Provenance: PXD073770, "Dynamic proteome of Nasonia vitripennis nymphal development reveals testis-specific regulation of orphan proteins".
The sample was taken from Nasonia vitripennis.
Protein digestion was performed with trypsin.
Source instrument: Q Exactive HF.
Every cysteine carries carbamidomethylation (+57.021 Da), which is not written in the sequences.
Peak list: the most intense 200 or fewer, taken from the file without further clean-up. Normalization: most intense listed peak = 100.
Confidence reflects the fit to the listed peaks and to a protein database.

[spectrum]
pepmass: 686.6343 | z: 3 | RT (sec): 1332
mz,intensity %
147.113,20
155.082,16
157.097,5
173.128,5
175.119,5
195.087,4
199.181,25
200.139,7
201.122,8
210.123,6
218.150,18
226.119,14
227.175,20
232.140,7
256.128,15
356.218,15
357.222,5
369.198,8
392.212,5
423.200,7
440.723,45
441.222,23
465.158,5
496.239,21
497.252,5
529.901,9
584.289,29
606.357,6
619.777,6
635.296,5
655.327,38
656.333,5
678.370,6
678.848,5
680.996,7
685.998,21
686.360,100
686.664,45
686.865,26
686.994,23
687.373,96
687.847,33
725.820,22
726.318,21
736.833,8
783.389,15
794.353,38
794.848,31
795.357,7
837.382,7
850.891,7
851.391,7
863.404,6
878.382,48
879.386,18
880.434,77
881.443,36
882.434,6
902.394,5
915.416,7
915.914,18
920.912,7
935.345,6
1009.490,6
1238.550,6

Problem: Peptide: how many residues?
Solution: It contains 19 residues.

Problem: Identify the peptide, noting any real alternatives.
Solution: GPTSQDSFDDQPQASQHGR (confident)

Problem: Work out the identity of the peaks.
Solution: b(2) = 155.08 | y(1) = 175.12 | int(HG) = 195.09 | int(QP) = 226.12 | y(2) = 232.14 | b(3) = 256.13 | y(3) = 369.20 | y(8)²⁺ = 440.72 | y(8)²⁺ M+1 = 441.22 | int(DSFD) = 465.16 | y(9)-NH3²⁺ = 496.24 | y(4) = 497.25 | y(5) = 584.29 | y(11)²⁺ = 619.78 | y(6) = 655.33 | y(6) M+1 = 656.33 | y(13)²⁺ = 736.83 | y(7) = 783.39 | y(14)²⁺ = 794.35 | y(14)²⁺ M+1 = 794.85 | y(14)²⁺ M+2 = 795.36 | y(8)-NH3 = 863.40 | y(8) = 880.43 | y(8) M+1 = 881.44 | y(11) = 1238.55
Likely interfering peptide: LLELHGDGGSAKGGEGGETGSK, 3+, precursor 686.01. Ions: y(1) = 147.11 | b(2) = 227.18 | b(3) = 356.22 | y(4) = 392.21 | b(5) = 606.36 | y(7) = 635.30 | y(10) = 878.38